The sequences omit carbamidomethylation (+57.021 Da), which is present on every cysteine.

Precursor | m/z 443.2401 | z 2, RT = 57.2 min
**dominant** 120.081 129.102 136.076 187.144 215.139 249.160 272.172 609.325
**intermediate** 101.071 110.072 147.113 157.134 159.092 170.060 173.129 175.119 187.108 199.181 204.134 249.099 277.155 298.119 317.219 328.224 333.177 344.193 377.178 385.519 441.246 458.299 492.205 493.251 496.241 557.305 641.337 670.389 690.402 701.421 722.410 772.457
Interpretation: YLLYGEK [secure]
Modified residues: none | Intensity explained: 38% | Bonds covered: 5 of 6 | Measured neutral mass: 884.466 Da | Order not shown by the fragments: G5-E6
Peak identities: 136.076 Imm-Y, 249.160 a2, 609.325 y5, 129.102 y1-H2O, 496.241 y4, 277.155 b2, 333.177 y3, 722.410 y6, 147.113 y1

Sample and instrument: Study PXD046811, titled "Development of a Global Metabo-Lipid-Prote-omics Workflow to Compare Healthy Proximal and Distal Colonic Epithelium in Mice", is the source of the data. The sample was obtained from Mus musculus. Proteolytic enzyme: trypsin. Mass spectrometer Q Exactive HF-X, fragmentation HCD.